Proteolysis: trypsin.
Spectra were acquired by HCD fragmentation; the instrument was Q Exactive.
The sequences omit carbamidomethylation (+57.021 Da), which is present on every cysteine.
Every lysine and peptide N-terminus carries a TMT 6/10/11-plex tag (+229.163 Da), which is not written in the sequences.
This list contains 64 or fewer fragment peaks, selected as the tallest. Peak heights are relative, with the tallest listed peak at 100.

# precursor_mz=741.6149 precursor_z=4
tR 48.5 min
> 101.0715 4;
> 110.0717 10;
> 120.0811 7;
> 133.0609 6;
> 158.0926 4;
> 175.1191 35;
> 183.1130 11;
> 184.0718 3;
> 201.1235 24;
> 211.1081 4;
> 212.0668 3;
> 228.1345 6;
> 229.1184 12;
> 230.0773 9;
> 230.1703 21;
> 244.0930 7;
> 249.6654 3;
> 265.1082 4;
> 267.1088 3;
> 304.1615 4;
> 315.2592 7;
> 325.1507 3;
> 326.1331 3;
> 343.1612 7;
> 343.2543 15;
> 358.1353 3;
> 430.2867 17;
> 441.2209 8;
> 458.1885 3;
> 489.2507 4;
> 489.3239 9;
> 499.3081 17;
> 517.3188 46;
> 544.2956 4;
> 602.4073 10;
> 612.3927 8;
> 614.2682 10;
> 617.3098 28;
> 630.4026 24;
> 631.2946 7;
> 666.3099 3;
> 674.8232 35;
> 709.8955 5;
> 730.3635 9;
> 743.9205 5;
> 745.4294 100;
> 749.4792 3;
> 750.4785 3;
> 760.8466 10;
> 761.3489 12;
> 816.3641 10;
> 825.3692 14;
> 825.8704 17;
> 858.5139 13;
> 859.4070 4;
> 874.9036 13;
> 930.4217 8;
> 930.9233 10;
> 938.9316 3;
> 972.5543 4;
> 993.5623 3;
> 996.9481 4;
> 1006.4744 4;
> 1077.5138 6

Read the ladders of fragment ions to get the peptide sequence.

Precursor (4+) at m/z 741.6149: neutral mass 2962.430 Da.

y ladder, starting at 19.018 for water plus a proton, read from the C-terminus:
y1 175.1191: +156.1013 = R
y2 304.1615: +129.0424 = E
y3 441.2209: +137.0594 = H
y4 631.2946: +190.0737 = W(+3.99)
y5 730.3635: +99.0689 = V
y6 859.4070: +129.0435 = E
y7 1006.4744: +147.0674 = F
y8 1077.5138: +71.0394 = A
Interval from the last y ion to the full peptide (MH+): 1885.92 = unidentified residues

b series, read from the N-terminus, starting from a proton (1.007):
b1 343.2543: +342.2470 = L/I with the terminal +229.16
b2 430.2867: +87.0324 = S
b3 517.3188: +87.0321 = S
b4 630.4026: +113.0838 = L/I
b5 745.4294: +115.0268 = D
b6 858.5139: +113.0845 = L/I
b7 972.5543: +114.0404 = N

Given the precursor mass, the b ion at 972.5543 and the y ion at 1077.5138 break bonds that are 914.38 apart: unidentified residues

These steps get as far as LSSLDLN[gap 914.38]AFEVW(kyn)HER, leaving the gaps open. Mass does not tell L from I, so L stands for either.

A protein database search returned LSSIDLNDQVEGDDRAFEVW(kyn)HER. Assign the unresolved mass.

DQVEGDDR accounts for the 914.38 gap (calc. 914.373).
Whole peptide: calculated 2962.426 Da, measured 2962.430.

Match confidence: high, 90%
Ion assignments: 101.0715 imm. Q | 110.0717 imm. H | 120.0811 imm. F | 158.0926 y1-NH3 | 175.1191 y1 | 183.1130 SI-H2O internal | 201.1235 SI internal | 228.1345 LN internal | 229.1184 ID internal | 230.0773 ND internal | 230.1703 whole tag | 244.0930 DQ internal | 267.1088 HE internal | 304.1615 y2 | 315.2592 a1 | 343.1612 DLN internal | 343.2543 b1 | 358.1353 NDQ internal | 430.2867 b2 | 441.2209 y3 | 458.1885 DLND internal | 489.3239 a3 | 499.3081 b3-H2O | 517.3188 b3 | 602.4073 a4 | 612.3927 b4-H2O | 614.2682 y4-NH3 | 617.3098 y9²⁺ | 630.4026 b4 | 631.2946 y4 | 666.3099 y10-NH3²⁺ | 674.8232 y10²⁺ | 730.3635 y5 | 745.4294 b5 | 760.8466 y12²⁺ | 761.3489 y12²⁺ 13C | 825.3692 y13²⁺ | 825.8704 y13²⁺ 13C | 858.5139 b6 | 859.4070 y6 | 874.9036 y14²⁺ | 930.4217 y15-NH3²⁺ | 930.9233 y15-NH3²⁺ 13C | 938.9316 y15²⁺ | 972.5543 b7 | 1006.4744 y7 | 1077.5138 y8